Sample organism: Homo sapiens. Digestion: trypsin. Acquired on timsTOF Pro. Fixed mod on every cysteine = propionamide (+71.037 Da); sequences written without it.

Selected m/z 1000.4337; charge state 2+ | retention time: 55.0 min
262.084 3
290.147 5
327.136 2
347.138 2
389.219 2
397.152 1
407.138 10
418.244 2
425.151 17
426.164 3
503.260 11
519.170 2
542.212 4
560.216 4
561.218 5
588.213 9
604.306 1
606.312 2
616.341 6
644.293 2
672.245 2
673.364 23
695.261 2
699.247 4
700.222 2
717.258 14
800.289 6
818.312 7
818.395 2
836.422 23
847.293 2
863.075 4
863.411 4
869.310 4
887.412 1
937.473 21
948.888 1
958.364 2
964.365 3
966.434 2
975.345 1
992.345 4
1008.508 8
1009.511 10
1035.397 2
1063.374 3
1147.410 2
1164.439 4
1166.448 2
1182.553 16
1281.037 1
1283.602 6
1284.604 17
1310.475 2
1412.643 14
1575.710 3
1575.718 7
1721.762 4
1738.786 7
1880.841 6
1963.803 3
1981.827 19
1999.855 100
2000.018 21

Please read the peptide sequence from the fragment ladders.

The precursor m/z of 1000.4337 at charge 2+ translates to a neutral mass of 1998.853 Da.

y ladder as read from the C-terminus, with water plus a proton (19.018) as the base:
y2 290.147: +271.129 = a gap (could be D + R, in either order)
y3 389.219: +99.072 = V
y4 503.260: +114.041 = N
y5 616.341: +113.081 = L/I
y6 673.364: +57.023 = G
y7 836.422: +163.058 = Y
y8 937.473: +101.051 = T
y9 1008.508: +71.035 = A
y10 1182.553: +174.045 = C(+71.04)
y11 1283.602: +101.049 = T
y12 1412.643: +129.041 = E
y13 1575.710: +163.067 = Y
y14 1738.786: +163.076 = Y
The last y ion falls 261.07 short of MH+, which corresponds to a gap (could be C(+71.04) + S, or M(+15.99) + N, in either order)

b series | from N-terminus | start H+ (1.007):
b2 262.084: +261.077 = a gap (could be C(+71.04) + S, or M(+15.99) + N, in either order)
b3 425.151: +163.067 = Y
b4 588.213: +163.062 = Y
b5 717.258: +129.045 = E
b6 818.312: +101.054 = T
b7 992.345: +174.033 = C(+71.04)
b8 1063.374: +71.029 = A
b9 1164.439: +101.065 = T

Result: [gap 261.077]YYETCATYGLNV[gap 271.129], incomplete where a mass is shown. Read L as L or I.

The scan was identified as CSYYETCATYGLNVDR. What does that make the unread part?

- C(pam)S: calculated 261.078, observed 261.077
- DR: calculated 271.128, observed 271.129
The peptide's calculated mass is 1998.845 Da.

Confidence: high, 99%
Fragment annotation: 290.147 y2; 389.219 y3; 503.260 y4; 616.341 y5; 673.364 y6; 836.422 y7; 937.473 y8; 1008.508 y9; 1182.553 y10; 1283.602 y11; 1412.643 y12; 1575.710 y13; 1738.786 y14; 262.084 b2; 425.151 b3; 588.213 b4; 717.258 b5; 818.312 b6; 992.345 b7; 1063.374 b8; 1164.439 b9; 1721.762 y14-17; 407.138 b3-18; 699.247 b5-18; 800.289 b6-18; 397.152 a3; 560.216 a4; 1035.397 a8; 1999.855 prec; 327.136 internal-YY; 347.138 internal-TCA; 1009.511 y9+i